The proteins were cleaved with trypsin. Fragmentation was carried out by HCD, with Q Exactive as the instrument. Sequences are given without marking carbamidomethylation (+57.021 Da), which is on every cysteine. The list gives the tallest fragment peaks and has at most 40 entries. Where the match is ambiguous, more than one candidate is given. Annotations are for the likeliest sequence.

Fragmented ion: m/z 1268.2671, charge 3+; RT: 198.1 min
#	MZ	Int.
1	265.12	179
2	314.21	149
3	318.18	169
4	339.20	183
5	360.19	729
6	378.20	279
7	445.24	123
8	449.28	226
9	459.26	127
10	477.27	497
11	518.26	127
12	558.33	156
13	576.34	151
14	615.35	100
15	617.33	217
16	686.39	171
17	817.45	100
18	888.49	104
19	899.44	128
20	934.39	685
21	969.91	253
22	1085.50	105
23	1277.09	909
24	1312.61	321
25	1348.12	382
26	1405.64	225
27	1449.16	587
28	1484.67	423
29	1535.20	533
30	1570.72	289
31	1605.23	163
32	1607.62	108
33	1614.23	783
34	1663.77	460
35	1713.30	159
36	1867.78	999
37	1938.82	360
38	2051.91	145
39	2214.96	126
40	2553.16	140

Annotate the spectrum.
318.18 [y3 +NGK], 899.44 [y7], 1085.50 [y9 +GE], 1867.78 [y16], 934.39 [y16++], 1938.82 [y17 +A], 969.91 [y17++], 2051.91 [y18 +L], 2214.96 [y19 +Y], 2553.16 [y22 +PLQ], 1277.09 [y22++], 1312.61 [y23++ +A], 1348.12 [y24++ +A], 1405.64 [y25++ +D], 1449.16 [y26++ +S], 1484.67 [y27++ +A], 1535.20 [y28++ +T], 1570.72 [y29++ +A], 1614.23 [y30++ +S], 1663.77 [y31++ +V], 1713.30 [y32++ +V], 265.12 [b2 +YT], 378.20 [b3 +I], 477.27 [b4 +V], 576.34 [b5 +V], 1605.23 [y30-H2O++], 360.19 [b3-H2O], 459.26 [b4-H2O], 558.33 [b5-H2O], 817.45 [b8-H2O], 888.49 [b9-H2O], 449.28 [a4], 314.21 [internal TIV], 339.20 [internal PLQ], 445.24 [internal YLAP], 615.35 [internal PLQYL], 686.39 [internal PLQYLA]

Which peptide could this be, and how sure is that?
YTIVVSATASDAAPLQYLAPYSGCSMGEYFRDNGK
Probability: 99%

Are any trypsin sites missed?
Yes: after R31 (1 in all).

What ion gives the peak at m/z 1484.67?
The ion y27++ accounts for m/z 1484.67: the last 27 residues (ASDAAPLQYLAPYSGCSMGEYFRDNGK), charge 2+.